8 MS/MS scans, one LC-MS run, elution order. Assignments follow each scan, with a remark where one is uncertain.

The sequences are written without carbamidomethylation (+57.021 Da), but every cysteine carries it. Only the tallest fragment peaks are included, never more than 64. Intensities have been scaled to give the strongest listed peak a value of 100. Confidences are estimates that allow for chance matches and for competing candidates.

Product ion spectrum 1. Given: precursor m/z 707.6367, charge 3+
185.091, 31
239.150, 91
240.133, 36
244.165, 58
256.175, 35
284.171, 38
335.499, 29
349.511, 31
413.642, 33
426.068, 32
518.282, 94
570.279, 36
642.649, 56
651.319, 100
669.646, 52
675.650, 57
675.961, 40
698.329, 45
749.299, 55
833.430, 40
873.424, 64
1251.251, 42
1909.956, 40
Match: VRPNS(ph)DLSNSTGQS(ph)PHHK 0.75 / VRPNS(ph)DLSNST(ph)GQSPHHK 0.05 / other 0.20
The peaks do not settle the modification site.
Measured neutral mass: 2119.888 Da
Fragment annotation (best match):
239.150  b2-NH3+
256.175  b2+
284.171  y2+
518.282  y4+
651.319  b6-H3PO4+
749.299  b6+
873.424  y8-H3PO4+

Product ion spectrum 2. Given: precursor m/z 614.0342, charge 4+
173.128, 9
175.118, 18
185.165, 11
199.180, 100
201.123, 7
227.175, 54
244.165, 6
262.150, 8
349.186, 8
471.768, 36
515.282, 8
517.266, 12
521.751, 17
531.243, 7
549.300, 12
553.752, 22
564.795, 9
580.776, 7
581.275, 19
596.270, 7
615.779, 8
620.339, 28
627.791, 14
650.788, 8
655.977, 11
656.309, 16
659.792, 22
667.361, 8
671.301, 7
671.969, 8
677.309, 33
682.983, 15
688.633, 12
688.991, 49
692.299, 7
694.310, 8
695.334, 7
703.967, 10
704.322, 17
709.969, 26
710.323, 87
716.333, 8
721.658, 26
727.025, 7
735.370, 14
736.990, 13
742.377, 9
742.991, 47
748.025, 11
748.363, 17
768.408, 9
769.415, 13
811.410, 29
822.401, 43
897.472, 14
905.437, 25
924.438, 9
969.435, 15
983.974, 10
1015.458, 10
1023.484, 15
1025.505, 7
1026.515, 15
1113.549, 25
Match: ILVSSSRPQS(ph)PDHM(ox)SDASISSR 0.75 / ILVS(ph)SSRPQSPDHM(ox)SDASISSR 0.10 / ILVSS(ph)SRPQSPDHM(ox)SDASISSR 0.05 / ILVSSS(ph)RPQSPDHM(ox)SDASISSR 0.05
The peaks do not settle the modification site.
Measured neutral mass: 2452.108 Da
Fragment annotation (best match):
175.118  y1+
199.180  a2+
227.175  b2+
262.150  y2+
349.186  y3+
521.751  y10-CH4SO++
549.300  y5+
553.752  y10++
620.339  y6+
627.791  y12-CH4SO++
650.788  y12-H2O++
659.792  y12++
694.310  y13-H3PO4++
709.969  y19+++
735.370  y7+
742.991  y20+++
822.401  y8+
905.437  y9-CH4SO+
969.435  y9+
1015.458  y19-H3PO4++

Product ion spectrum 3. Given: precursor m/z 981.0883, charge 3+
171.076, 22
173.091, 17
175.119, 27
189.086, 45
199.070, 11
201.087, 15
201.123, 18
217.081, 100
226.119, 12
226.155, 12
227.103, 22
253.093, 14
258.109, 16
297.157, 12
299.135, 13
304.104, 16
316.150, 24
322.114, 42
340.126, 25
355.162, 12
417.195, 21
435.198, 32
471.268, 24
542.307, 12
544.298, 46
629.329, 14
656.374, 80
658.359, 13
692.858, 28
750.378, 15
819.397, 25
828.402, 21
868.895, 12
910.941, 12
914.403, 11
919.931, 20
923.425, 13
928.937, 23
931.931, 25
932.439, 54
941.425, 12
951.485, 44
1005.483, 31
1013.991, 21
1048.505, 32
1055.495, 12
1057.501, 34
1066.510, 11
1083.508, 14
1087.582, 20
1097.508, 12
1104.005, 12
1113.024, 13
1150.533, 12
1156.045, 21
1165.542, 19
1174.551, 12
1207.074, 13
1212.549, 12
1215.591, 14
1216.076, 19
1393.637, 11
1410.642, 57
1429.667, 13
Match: SEVTS(ph)QSGLSNSSDS(ph)LDSSTRPPSVTR 0.65 / SEVT(ph)SQSGLSNSSDS(ph)LDSSTRPPSVTR 0.05 / other 0.30
The peaks do not settle the modification site.
Measured neutral mass: 2940.243 Da
Fragment annotation (best match):
175.119  y1+
189.086  a2+
199.070  b2-H2O+
217.081  b2+
316.150  b3+
417.195  b4+
544.298  y10++
656.374  y6+
658.359  y12++
692.858  y13-H3PO4++
750.378  y14-H3PO4++
1066.510  y21-H3PO4++
1087.582  y10+

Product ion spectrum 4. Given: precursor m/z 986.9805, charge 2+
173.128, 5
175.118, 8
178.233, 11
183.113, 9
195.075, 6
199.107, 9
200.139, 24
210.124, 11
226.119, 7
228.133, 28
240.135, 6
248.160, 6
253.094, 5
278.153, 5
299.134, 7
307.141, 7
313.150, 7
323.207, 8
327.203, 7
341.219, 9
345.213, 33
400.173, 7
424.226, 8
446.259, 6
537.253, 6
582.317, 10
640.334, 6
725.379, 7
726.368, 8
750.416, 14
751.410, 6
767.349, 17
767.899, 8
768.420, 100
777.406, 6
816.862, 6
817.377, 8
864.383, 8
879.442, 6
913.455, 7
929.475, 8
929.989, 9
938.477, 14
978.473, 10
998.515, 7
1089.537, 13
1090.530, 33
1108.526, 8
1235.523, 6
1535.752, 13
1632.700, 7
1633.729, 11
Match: QVLPSGASHFT(ph)PPQTPTK 0.80 / QVLPSGAS(ph)HFTPPQTPTK 0.05
The peaks do not settle the modification site.
Measured neutral mass: 1971.946 Da
Fragment annotation (best match):
199.107  int(TP)
200.139  a2+
210.124  b2-H2O+
226.119  int(PQ)
228.133  b2+
248.160  y2+
313.150  int(PSGA)
323.207  b3-H2O+
327.203  y3-H2O+
341.219  b3+
345.213  y3+
446.259  y4+
582.317  b6+
750.416  y7-H2O+
751.410  y7-NH3+
768.420  y7+
816.862  y15++
978.473  precursor-NH3++
998.515  y9-H3PO4+

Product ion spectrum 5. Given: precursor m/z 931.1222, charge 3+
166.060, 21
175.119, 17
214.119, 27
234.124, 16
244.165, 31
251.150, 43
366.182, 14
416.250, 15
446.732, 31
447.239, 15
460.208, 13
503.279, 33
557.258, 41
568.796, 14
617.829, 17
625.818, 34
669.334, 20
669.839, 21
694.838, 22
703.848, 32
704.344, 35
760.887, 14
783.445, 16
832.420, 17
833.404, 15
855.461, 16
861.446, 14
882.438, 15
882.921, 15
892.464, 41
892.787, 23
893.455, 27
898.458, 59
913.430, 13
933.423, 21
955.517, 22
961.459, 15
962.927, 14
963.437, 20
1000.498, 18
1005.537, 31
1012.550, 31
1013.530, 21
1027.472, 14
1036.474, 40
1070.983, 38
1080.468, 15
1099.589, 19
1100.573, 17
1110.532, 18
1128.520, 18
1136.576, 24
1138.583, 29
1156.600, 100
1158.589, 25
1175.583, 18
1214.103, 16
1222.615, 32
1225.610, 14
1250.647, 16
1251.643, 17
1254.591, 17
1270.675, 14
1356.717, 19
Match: IHDLREQLMNSSLGSGTASLRS(ph)NPK 0.55 / IHDLREQLMNSSLGSGTAS(ph)LRSNPK 0.40
The peaks do not settle the modification site.
Measured neutral mass: 2790.345 Da
Fragment annotation (best match):
214.119  y4-H3PO4++
244.165  y2+
251.150  b2+
366.182  b3+
446.732  b7++
503.279  b8++
568.796  b9++
625.818  b10++
669.334  b11++
669.839  b11++ 13C
703.848  b12-H2O++
704.344  b12-NH3++
760.887  b13-NH3++
783.445  y7-H3PO4+
832.420  b15-H2O++
892.464  b7+
898.458  precursor-H3PO4+++
955.517  y9-H3PO4+
1005.537  b8+
1012.550  y10-H3PO4+
1036.474  y9-NH3+
1099.589  y11-H3PO4+
1110.532  y10+
1136.576  b9+
1156.600  y12-H3PO4+
1225.610  b23-H3PO4++
1250.647  b10+
1251.643  b10+ 13C
1254.591  y12+
1356.717  y14-H3PO4+

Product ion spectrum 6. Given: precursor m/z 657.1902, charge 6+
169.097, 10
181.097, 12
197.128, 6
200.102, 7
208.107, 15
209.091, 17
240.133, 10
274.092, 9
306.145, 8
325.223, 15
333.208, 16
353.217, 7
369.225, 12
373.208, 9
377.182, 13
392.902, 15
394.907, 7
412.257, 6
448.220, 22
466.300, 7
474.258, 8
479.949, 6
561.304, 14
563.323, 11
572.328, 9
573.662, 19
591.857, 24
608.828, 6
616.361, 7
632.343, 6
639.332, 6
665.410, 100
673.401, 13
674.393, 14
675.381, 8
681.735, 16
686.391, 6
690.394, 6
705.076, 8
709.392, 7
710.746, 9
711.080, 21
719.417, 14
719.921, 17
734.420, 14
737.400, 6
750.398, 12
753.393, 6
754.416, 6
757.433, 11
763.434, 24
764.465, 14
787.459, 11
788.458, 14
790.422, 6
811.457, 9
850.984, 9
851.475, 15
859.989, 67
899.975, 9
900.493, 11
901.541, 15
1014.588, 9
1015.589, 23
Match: QPPAALIKPASS(ph)PPSQSASPVKPPSPGTPALHVPAKPPR 0.60 / QPPAALIKPAS(ph)SPPSQSASPVKPPSPGTPALHVPAKPPR 0.15 / QPPAALIKPASSPPSQSAS(ph)PVKPPSPGTPALHVPAKPPR 0.10 / other 0.15
The peaks do not settle the modification site.
Measured neutral mass: 3937.098 Da
Fragment annotation (best match):
169.097  int(PA)
197.128  int(PV)
208.107  b2-H2O+
209.091  b2-NH3+
240.133  int(PAA)
306.145  b3-NH3+
325.223  int(PVK)
333.208  y6++
353.217  int(PAAL)
369.225  y3+
377.182  b4-NH3+
394.907  y11+++
412.257  int(SPVK)
448.220  b5-NH3+
466.300  int(PAALI)
479.949  y14+++
561.304  b6-NH3+
572.328  b12-H3PO4++
573.662  y17+++
591.857  y11++
616.361  y18+++
665.410  y6+
673.401  b7-H2O+
674.393  b7-NH3+
681.735  y20+++
710.746  y21+++
711.080  y21+++ 13C
719.417  y14++
719.921  y14++ 13C
734.420  y22+++
754.416  y15-NH3++
763.434  y23+++
764.465  y7+
811.457  y16++
850.984  y17-H2O++
851.475  y17-NH3++
859.989  y17++
901.541  y8+
Probable second peptide in the scan: GAAVNLTLVTPEK (2+), giving b3+ 200.102, y3+ 373.208, y4+ 474.258, y7+ 787.459, y9+ 1014.588

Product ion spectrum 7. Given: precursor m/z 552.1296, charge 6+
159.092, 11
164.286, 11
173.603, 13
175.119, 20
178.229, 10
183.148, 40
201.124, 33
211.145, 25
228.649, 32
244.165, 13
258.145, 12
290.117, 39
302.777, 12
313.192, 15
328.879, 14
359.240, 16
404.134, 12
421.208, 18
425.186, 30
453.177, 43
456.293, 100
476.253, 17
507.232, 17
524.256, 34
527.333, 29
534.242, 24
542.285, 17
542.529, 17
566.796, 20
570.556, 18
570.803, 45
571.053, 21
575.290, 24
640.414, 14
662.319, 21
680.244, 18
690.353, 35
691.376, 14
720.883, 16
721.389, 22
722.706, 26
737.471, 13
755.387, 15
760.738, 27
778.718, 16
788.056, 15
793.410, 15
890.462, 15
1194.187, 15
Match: LPPGKPGVGDVSRPFSPPIHSSS(ph)PPPIAPLAR 0.25 / LPPGKPGVGDVSRPFS(ph)PPIHSSSPPPIAPLAR 0.15 / LPPGKPGVGDVSRPFSPPIHSS(ph)SPPPIAPLAR 0.10 / LPPGKPGVGDVSRPFSPPIHS(ph)SSPPPIAPLAR 0.05 / other 0.45
The peaks do not settle the modification site.
Measured neutral mass: 3306.734 Da
Fragment annotation (best match):
175.119  y1+
183.148  a2+
211.145  b2+
228.649  y4++
359.240  y3+
456.293  y4+
527.333  y5+
640.414  y6+
737.471  y7+

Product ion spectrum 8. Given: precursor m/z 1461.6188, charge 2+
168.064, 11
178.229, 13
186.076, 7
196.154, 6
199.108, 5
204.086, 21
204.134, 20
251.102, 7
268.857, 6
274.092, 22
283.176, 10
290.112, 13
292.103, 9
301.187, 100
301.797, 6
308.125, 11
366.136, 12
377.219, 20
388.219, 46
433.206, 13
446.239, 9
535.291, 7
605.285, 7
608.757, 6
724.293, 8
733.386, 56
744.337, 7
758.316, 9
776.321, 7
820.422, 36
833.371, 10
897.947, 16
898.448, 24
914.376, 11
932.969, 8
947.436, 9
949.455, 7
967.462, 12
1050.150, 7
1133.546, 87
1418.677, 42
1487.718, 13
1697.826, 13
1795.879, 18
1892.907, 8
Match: GYSYFTGSS(ph)PPLS(ph)PSTPSESPTFSPGK 0.80 / GYSYFTGS(ph)SPPLS(ph)PSTPSESPTFSPGK 0.10
The peaks do not settle the modification site.
Measured neutral mass: 2921.223 Da
Fragment annotation (best match):
199.108  int(TP)
204.134  y2+
251.102  int(YS)
283.176  y3-H2O+
290.112  b3-H2O+
301.187  y3+
308.125  b3+
388.219  y4+
433.206  int(SPTF)
535.291  y5+
733.386  y7+
758.316  b7-H2O+
776.321  b7+
820.422  y8+
897.947  y18-H3PO4++
898.448  y18-H3PO4++ 13C
949.455  y9+
1133.546  y11+
1418.677  y14+
1487.718  y15-H3PO4+
1697.826  y17-H3PO4+

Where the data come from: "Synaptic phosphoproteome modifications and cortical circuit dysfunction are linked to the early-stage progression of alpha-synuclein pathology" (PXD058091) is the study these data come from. This one is from Mus musculus. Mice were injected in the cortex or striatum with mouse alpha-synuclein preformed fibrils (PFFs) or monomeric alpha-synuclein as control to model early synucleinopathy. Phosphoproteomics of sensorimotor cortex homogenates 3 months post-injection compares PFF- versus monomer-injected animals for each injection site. Recorded for this sample: strain: C57; material: sensorimotor cortex homogenate; treatment: alpha-synuclein preformed fibrils; time: 3 months post-injection; extract: phosphopeptide enrichment (PolyMAC). Digestion: trypsin. Peptides were fragmented with HCD and the spectra were recorded on Orbitrap Fusion Lumos.